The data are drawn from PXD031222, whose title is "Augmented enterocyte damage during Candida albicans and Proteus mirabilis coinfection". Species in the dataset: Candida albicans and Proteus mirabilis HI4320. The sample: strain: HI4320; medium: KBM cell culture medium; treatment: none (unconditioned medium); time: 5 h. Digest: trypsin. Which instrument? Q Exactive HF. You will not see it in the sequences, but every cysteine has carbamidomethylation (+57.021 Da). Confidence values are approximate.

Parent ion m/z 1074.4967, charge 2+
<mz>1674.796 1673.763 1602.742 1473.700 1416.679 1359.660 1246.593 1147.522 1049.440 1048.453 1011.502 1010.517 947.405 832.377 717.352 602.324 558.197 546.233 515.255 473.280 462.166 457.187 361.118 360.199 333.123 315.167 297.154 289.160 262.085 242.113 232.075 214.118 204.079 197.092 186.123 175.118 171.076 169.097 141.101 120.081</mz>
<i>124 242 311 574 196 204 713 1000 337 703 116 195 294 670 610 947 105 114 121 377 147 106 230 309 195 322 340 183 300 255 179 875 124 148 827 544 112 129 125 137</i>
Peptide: NVTCAEGGLVVTDDDELANR, secure
Molecular formula: C86H142N26O36S
Calculated monoisotopic mass: 2146.9801 Da
Precursor mass error: -0.6 ppm
Cleavages seen: 17 of 19
Protein match: UDP-4-amino-4-deoxy-L-arabinose--oxoglutarate aminotransferase (arnB, B4ETL5)
Protein's organism: Proteus mirabilis
Observed mass: 2146.979 Da
Order taken from the database: N1-V2, C4-A5
Fragment annotation:
- y1, 175.12
- a2, 186.12
- b2-NH3, 197.09
- CA-CO internal, 204.08
- b2, 214.12
- CA internal, 232.08
- TC internal, 262.09
- y2, 289.16
- b3-H2O, 297.15
- b3, 315.17
- TCA internal, 333.12
- y3, 360.20
- CAE internal, 361.12
- b4-H2O, 457.19
- TCAE internal, 462.17
- y4, 473.28
- b5, 546.23
- y5, 602.32
- y6, 717.35
- y7, 832.38
- y8, 947.41
- y9, 1048.45
- y10, 1147.52
- y11, 1246.59
- y12, 1359.66
- y13, 1416.68
- y14, 1473.70
- y15, 1602.74